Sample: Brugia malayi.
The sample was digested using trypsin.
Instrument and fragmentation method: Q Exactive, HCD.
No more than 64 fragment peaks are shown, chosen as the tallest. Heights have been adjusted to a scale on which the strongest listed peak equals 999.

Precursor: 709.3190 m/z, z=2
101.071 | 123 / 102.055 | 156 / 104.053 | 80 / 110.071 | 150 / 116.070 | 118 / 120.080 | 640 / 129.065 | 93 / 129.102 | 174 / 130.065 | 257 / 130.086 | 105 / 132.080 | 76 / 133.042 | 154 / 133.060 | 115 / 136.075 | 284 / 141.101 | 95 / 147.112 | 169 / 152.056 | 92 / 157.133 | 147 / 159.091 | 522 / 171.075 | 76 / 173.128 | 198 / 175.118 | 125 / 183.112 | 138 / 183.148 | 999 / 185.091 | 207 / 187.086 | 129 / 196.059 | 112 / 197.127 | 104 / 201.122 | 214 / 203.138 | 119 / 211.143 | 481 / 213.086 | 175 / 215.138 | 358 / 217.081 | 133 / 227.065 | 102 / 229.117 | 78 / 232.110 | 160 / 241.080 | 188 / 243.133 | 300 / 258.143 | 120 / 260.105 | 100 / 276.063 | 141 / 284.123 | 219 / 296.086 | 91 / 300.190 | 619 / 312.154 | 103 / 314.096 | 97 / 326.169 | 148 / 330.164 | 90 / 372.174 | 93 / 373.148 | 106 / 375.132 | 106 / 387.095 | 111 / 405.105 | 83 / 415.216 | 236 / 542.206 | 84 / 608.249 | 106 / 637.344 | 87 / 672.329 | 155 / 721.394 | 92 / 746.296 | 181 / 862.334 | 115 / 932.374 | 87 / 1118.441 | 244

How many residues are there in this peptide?
Peptide length = 12 residues.

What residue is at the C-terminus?
A (alanine).

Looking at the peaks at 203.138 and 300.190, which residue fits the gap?
Subtraction gives 97.052, which matches the residue mass of proline (P) (97.053).

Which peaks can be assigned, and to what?
203.14  y2 +IA
300.19  y3 +P
415.22  y4 +D
672.33  y6 +WA
243.13  b2 +IE
372.17  b3 +E
746.30  b6 +DC[+57.0215]V
932.37  b7 +W
1118.44  b9 +AD
215.14  a2
284.12  int(ADP)
326.17  int(DPI)
373.15  int(WAD)
375.13  int(DC[+57.0215]V)
387.10  int(EDC[+57.0215]-H2O)
405.11  int(EDC[+57.0215])
102.06  imm E
133.04  imm C(cam)
159.09  imm W

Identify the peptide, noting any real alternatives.
- IEEDC[+57.0215]VWADPIA, 99%

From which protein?
cathepsin X (CPZ-1, Q6E7B0), residues 300 to 311 (shared; other genes: 2).

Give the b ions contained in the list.
b2, b3, b6, b7 and b9.

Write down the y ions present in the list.
y2, y3, y4 and y6.